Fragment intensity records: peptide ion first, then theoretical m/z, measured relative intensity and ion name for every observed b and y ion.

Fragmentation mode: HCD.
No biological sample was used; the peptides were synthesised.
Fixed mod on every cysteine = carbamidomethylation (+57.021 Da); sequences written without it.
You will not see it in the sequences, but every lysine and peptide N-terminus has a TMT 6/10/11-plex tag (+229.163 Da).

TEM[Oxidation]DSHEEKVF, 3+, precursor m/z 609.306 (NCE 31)
166.086|5 y1+
331.218|2 b1+
473.711|20 b6++
509.282|28 y6++
538.232|26 b7++
552.798|69 y7++
602.753|20 b8++
607.296|3 b3+
610.311|3 y8++
622.413|33 y3+
722.323|62 b4+
751.455|72 y4+
809.355|38 b5+
880.498|100 y5+
946.414|3 b6+
1017.557|8 y6+
1104.589|2 y7+

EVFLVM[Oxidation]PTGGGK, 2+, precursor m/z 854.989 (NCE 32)
359.213|40 b1+
376.276|12 y1+
433.297|7 y2+
458.281|40 b2+
490.319|7 y3+
547.340|14 y4+
605.350|55 b3+
648.388|7 y5+
675.886|17 y11++
718.434|67 b4+
745.441|100 y6+
817.502|74 b5+
892.476|24 y7+
964.538|24 b6+
991.544|12 y8+
1104.628|7 y9+
1251.697|10 y10+
1350.765|5 y11+

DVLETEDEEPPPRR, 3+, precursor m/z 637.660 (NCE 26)
175.119|10 y1+
311.693|100 y5++
376.214|10 y6++
440.735|37 y7++
498.249|14 y8++
525.326|4 y4+
557.350|3 b3+
613.294|14 y10++
622.378|10 y5+
686.392|14 b4+
783.892|3 y13++
787.440|3 b5+
868.931|20 b13++
916.482|8 b6+
1031.509|19 b7+
1160.552|9 b8+
1289.595|37 b9+